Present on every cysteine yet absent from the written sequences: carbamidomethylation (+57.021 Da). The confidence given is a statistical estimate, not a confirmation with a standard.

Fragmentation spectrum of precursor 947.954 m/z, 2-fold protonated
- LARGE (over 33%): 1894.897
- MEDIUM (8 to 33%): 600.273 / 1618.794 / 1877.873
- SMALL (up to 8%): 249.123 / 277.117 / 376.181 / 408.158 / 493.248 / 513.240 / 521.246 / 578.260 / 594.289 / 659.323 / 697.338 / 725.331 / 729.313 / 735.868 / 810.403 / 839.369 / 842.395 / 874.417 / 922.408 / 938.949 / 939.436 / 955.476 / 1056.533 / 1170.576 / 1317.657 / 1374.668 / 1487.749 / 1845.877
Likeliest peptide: FEMLGFNTLLESHNDK - 0.99
Modifications: none | Intensity explained: 92% | Cleavages seen: 13 of 15 | Precursor neutral mass: 1893.893 Da
Matched peaks:
376.181  y3
513.240  y4
600.273  y5
729.313  y6
842.395  y7
955.476  y8
1056.533  y9
1170.576  y10
1317.657  y11
659.323  y11^2
1374.668  y12
1487.749  y13
1618.794  y14
874.417  y15^2
277.117  b2
408.158  b3
521.246  b4
578.260  b5
725.331  b6
839.369  b7
735.868  y13-17^2
922.408  b8-18
249.123  a2
493.248  a4
697.338  a6
938.949  p-18^2
939.436  p-17^2
1894.897  p

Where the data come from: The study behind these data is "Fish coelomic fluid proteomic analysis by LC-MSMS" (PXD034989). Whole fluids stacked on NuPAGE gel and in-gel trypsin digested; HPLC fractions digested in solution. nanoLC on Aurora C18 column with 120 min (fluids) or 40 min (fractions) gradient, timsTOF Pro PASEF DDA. Enzyme used for proteolysis: trypsin. Recorded on timsTOF Pro.